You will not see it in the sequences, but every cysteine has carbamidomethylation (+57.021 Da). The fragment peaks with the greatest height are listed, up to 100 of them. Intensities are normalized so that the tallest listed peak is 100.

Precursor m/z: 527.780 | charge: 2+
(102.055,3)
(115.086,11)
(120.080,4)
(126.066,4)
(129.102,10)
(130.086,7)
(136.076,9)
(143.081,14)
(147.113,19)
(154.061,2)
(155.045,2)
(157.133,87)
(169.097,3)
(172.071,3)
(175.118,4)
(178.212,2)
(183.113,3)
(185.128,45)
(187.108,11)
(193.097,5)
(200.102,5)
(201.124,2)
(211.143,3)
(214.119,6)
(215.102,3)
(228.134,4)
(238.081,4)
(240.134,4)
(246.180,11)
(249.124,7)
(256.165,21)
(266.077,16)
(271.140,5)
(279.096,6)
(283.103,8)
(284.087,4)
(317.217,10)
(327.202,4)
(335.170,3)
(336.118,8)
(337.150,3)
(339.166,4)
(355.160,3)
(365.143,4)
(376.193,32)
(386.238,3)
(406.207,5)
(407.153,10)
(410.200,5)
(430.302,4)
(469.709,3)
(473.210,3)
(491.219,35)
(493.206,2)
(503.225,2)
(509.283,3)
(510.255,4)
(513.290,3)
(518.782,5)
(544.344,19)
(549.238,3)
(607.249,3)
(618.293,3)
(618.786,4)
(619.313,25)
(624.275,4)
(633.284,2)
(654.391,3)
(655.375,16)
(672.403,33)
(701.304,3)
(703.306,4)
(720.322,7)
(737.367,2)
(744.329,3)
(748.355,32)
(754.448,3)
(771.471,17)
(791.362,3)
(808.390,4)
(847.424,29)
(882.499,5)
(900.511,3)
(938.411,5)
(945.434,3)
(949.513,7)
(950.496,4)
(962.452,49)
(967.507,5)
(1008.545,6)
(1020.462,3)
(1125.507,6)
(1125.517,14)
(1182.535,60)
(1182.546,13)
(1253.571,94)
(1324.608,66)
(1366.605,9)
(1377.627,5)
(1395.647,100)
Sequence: not identified

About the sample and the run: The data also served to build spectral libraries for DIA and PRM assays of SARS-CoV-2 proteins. The protease here was trypsin. Measurements were performed with Orbitrap Fusion Lumos as the instrument.